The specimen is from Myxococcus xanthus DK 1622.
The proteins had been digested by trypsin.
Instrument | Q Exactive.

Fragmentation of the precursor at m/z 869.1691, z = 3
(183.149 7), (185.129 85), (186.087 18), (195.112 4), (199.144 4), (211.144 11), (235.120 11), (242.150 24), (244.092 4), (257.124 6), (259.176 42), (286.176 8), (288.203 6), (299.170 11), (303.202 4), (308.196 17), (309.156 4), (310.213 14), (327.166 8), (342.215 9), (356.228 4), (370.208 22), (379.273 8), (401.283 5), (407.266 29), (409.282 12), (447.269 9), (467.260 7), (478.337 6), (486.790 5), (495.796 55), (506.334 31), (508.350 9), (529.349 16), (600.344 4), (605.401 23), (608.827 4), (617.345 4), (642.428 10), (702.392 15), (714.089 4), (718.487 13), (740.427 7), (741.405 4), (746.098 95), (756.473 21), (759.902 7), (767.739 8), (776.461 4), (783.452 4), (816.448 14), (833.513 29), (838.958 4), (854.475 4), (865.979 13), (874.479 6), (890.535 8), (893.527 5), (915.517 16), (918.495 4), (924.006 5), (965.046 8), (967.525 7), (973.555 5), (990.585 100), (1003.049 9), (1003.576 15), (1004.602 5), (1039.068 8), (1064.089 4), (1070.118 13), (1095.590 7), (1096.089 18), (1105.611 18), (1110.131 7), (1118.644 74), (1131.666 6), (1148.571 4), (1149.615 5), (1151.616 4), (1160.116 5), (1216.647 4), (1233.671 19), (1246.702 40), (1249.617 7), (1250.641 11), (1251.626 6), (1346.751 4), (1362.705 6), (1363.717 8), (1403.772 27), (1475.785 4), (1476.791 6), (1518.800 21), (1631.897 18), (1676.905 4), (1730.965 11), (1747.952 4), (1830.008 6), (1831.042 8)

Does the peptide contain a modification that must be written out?
Nope.

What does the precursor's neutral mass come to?
It comes to 2604.485 Da, via (m/z − 1.00728) × 3.

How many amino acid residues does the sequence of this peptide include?
Length: 25 residues.

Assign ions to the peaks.
internal PL-CO: 183.149
b2+: 185.129
internal GQ: 186.087
internal PP: 195.112
internal VV: 199.144
internal PL: 211.144
internal PH: 235.120
b3+: 242.150
internal QD: 244.092
y2+: 288.203
internal LGQ: 299.170
internal PPL: 308.196
internal PLV: 310.213
a4+: 342.215
b4+: 370.208
y3+: 401.283
internal PPLV: 407.266
internal PLVV: 409.282
y8++: 447.269
b5+: 467.260
y9++: 495.796
internal PPLVV: 506.334
internal PLVVV: 508.350
y5+: 529.349
internal PPLVVV: 605.401
y11-NH3++: 608.827
y11++: 617.345
y6+: 642.428
y13++: 702.392
y7+: 756.473
y14++: 759.902
b8+: 776.461
y15++: 816.448
y16++: 865.979
y8+: 893.527
y17++: 915.517
y18++: 965.046
y9-NH3+: 973.555
y9+: 990.585
b20++: 1039.068
y20++: 1070.118
y10+: 1105.611
y21-NH3++: 1110.131
y21++: 1118.644
y11-NH3+: 1216.647
y11+: 1233.671
y12+: 1346.751
y13+: 1403.772
y14+: 1518.800
y15+: 1631.897
y16+: 1730.965
y17+: 1830.008

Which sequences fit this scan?
ALGQPPLVVVLDGIQDPHNLGAIIR
Confidence: 99%

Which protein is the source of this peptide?
RNA methyltransferase, TrmH family, group 3 (MXAN_3063, Q1D7V2), residues 124 to 148.

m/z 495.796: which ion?
The signal at m/z 495.796 is annotated y9++: the last 9 residues (PHNLGAIIR), charge 2+.

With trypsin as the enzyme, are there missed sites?
No.